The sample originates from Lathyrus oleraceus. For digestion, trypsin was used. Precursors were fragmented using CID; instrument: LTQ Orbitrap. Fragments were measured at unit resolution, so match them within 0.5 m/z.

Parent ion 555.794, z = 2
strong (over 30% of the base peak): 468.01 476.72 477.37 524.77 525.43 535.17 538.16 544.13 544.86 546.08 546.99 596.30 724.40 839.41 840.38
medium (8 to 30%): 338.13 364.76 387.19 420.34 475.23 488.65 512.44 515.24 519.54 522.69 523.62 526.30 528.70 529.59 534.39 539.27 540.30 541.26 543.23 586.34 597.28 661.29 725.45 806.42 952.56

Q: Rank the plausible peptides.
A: SAIDKAGYTGK
Confidence: 0.99

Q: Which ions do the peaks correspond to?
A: 387.19 b_4 | 420.34 y_8++ | 476.72 y_9++ | 512.44 y_10++ | 515.24 b_5 | 525.43 y_5 | 526.30 y_5 13C | 546.99 precursor-H2O++ | 586.34 b_6 | 596.30 y_6 | 597.28 y_6 13C | 724.40 y_7 | 725.45 y_7 13C | 806.42 b_8 | 839.41 y_8 | 840.38 y_8 13C | 952.56 y_9